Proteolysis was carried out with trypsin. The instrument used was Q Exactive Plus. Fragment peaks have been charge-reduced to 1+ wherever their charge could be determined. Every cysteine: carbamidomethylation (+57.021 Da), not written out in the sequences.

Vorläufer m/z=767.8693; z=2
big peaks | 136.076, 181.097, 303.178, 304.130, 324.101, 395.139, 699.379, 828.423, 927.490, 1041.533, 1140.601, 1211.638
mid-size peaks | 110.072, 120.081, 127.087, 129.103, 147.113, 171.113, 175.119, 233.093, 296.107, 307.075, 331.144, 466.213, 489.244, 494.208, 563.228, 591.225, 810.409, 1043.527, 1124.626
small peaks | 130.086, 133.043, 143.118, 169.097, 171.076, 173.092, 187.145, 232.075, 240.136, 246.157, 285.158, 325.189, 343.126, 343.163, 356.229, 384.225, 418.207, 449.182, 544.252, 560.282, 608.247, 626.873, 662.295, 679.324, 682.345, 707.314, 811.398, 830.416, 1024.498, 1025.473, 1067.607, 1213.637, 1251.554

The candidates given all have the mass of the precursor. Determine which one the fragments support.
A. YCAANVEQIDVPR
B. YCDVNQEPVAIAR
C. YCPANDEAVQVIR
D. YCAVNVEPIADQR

YCAVNVEPIADQR, labeled D. Count of matched b and y ions: 5 for A, 4 for B, 3 for C and 15 for D.

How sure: very strong, 99%
Marked peaks:
m/z 175.119: y1
m/z 303.178: y2
m/z 418.207: y3
m/z 489.244: y4
m/z 699.379: y6
m/z 828.423: y7
m/z 927.490: y8
m/z 1041.533: y9
m/z 1140.601: y10
m/z 1211.638: y11
m/z 324.101: b2
m/z 395.139: b3
m/z 494.208: b4
m/z 608.247: b5
m/z 707.314: b6
m/z 810.409: y7-H2O
m/z 811.398: y7-NH3
m/z 1024.498: y9-NH3
m/z 591.225: b5-NH3
m/z 296.107: a2
m/z 466.213: a4
m/z 679.324: a6
m/z 143.118: int AV-CO
m/z 171.113: int AV
m/z 232.075: int CA
m/z 285.158: int AVN
m/z 331.144: int CAV
m/z 343.163: int NVE
m/z 384.225: int AVNV
m/z 133.043: immonium C(cam)
m/z 136.076: immonium Y